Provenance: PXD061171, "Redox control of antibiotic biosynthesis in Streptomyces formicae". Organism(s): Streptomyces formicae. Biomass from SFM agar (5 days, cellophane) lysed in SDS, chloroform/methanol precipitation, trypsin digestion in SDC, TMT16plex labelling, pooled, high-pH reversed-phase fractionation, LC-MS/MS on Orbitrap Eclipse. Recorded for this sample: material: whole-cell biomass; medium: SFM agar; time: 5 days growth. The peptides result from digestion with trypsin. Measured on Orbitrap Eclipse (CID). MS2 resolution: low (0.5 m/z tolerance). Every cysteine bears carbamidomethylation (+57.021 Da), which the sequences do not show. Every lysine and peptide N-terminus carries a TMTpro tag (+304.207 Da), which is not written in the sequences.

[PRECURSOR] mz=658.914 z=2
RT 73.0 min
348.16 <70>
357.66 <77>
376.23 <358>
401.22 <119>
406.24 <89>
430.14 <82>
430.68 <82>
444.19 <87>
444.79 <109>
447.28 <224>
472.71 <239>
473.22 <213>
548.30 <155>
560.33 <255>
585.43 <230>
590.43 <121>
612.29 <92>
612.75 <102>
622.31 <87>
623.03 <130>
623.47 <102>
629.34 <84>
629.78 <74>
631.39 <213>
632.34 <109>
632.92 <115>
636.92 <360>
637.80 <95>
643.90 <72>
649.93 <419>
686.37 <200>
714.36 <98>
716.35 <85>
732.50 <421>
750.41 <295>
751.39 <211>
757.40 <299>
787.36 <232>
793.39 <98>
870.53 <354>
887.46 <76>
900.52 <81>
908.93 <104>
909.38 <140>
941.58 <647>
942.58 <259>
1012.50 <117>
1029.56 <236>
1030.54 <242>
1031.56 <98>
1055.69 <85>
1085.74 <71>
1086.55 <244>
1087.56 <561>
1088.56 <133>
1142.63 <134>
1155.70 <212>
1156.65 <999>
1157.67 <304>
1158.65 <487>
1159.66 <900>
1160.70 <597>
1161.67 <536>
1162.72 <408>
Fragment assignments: 585.43 y5 | 686.37 y6 | 757.40 y7 | 870.53 y8 | 941.58 y9 | 376.23 b1 | 447.28 b2 | 560.33 b3 | 631.39 b4 | 732.50 b5 | 1055.69 b8 | 1142.63 b9 | 714.36 b5-H2O | 348.16 a1 | 649.93 precursor-H2O²⁺ | 632.34 b4 13C
Candidate: AALATPLLSR
ID confidence: 99%
Modifications: only the fixed ones
Elemental formula: C53[13C]7H106N14[15N]2O16
Bond coverage: 7 of 9
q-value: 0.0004
From protein: Uncharacterized protein (KY5_1824c, A0A291Q5F9)
Protein's organism: Streptomyces formicae
Stretches of unproven order: P6-L8